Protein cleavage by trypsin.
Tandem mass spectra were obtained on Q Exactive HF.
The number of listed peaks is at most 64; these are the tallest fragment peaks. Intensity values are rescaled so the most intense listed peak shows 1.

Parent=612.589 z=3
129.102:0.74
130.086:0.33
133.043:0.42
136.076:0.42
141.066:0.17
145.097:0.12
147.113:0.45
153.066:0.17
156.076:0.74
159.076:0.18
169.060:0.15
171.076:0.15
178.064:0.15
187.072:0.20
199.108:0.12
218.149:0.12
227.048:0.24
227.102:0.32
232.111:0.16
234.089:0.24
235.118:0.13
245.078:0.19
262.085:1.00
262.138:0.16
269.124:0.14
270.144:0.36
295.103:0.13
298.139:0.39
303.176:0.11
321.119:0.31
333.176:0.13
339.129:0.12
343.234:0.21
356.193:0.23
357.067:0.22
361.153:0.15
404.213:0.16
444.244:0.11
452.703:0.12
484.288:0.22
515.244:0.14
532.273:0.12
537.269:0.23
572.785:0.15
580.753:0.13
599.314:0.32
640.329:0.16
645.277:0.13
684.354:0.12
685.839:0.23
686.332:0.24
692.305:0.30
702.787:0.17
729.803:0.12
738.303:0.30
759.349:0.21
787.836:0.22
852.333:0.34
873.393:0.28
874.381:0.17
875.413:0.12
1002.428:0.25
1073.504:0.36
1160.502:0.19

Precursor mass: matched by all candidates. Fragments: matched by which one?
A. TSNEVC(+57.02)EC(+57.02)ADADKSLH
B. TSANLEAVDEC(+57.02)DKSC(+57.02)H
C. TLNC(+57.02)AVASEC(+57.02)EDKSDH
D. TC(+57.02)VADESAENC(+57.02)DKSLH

Answer: D
b and y ion matches: 5 for A, 1 for B, 1 for C and 15 for D.

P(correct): 0.99
Identified fragments: Imm-C(cam) = 133.043, y(1) = 156.076, a(2) = 234.089, b(2) = 262.085, y(3) = 356.193, b(3) = 361.153, int. DKSL = 444.244, y(4) = 484.288, y(10)++ = 580.753, y(5) = 599.314, y(11)++ = 645.277, y(12)++ = 702.787, y(13)++ = 738.303, y(6) = 759.349, y(14)++ = 787.836, y(7) = 873.393, y(8) = 1002.428, y(10) = 1160.502